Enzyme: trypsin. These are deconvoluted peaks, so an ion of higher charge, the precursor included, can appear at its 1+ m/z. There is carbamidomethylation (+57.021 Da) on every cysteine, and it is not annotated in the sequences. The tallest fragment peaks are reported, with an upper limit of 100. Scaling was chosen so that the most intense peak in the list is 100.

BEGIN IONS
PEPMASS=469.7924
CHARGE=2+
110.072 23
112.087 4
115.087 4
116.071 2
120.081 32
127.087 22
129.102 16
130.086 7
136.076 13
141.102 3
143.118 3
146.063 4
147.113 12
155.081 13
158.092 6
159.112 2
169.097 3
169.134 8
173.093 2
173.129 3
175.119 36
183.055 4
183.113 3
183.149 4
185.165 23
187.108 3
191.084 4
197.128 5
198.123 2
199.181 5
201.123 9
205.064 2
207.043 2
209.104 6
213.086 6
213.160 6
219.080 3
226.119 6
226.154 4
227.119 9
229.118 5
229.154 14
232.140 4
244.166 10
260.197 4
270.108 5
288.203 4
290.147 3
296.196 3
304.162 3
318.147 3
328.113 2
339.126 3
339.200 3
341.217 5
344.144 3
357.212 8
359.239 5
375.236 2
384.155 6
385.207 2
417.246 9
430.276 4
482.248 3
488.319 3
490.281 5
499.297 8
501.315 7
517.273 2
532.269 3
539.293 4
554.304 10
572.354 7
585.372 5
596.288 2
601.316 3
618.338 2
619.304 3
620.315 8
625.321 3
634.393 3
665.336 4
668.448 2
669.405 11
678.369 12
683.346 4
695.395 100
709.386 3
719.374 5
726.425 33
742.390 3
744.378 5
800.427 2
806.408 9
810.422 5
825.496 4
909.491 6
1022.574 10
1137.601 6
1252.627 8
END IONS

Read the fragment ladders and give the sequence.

The neutral mass is 937.570 Da for the 2+ precursor at m/z 469.7924.

y series from the C-terminal end, starting value H2O + H+ (19.018):
y1 175.119: +156.101 = R
y3 359.239: +184.120 = possibly A + L/I
y4 430.276: +71.037 = A
y5 501.315: +71.039 = A
y6 572.354: +71.039 = A
y7 669.405: +97.051 = P
y8 726.425: +57.020 = G
y9 825.496: +99.071 = V
Spacing between the final y ion and MH+: 113.08 = L/I

So far the sequence reads LVGPAAA<184.120>R, with masses in place of the unread parts. Mass does not tell L from I, so L stands for either.

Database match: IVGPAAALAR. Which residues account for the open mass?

LA accounts for the 184.120 gap (calc. 184.121).
Total: 937.571 Da calculated, 937.570 Da from the precursor.

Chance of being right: 98%
Assignments:
112.087  R-NH3 immonium
158.092  y1-NH3+
175.119  y1+
185.165  a2+
213.160  b2+
359.239  y3+
430.276  y4+
501.315  y5+
572.354  y6+
669.405  y7+
726.425  y8+
825.496  y9+